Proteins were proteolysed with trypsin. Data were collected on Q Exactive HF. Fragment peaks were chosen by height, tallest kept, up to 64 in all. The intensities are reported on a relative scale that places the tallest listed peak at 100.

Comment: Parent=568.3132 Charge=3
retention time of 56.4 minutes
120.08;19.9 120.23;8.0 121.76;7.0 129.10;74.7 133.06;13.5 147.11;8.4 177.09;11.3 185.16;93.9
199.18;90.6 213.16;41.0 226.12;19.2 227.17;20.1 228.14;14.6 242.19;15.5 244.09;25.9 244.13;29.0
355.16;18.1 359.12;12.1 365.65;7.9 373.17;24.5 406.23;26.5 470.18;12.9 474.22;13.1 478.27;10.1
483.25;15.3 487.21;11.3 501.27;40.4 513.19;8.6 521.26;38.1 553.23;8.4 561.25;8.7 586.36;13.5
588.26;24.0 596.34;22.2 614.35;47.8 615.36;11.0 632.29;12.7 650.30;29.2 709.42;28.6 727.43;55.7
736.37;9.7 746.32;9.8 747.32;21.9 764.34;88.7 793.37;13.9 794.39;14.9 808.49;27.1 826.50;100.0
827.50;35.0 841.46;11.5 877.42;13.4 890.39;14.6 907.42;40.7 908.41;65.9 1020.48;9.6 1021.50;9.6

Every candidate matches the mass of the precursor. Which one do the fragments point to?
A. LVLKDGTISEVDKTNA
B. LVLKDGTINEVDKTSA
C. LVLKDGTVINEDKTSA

C: LVLKDGTVINEDKTSA. How many b and y ions does each candidate match? 2 for A, 5 for B and 9 for C.

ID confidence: confident
Assigned peaks: 177.09 [y2], 185.16 [a2], 213.16 [b2], 228.14 [internal IN], 242.19 [internal LK], 244.09 [internal NE], 244.13 [internal KD], 355.16 [internal EDK-18], 359.12 [internal NED], 373.17 [internal EDK], 406.23 [y4], 474.22 [internal EDKT], 487.21 [internal NEDK], 521.26 [y5], 632.29 [y6-18], 650.30 [y6], 709.42 [b7-18], 727.43 [b7], 747.32 [y7-17], 764.34 [y7], 808.49 [b8-18], 826.50 [b8], 877.42 [y8]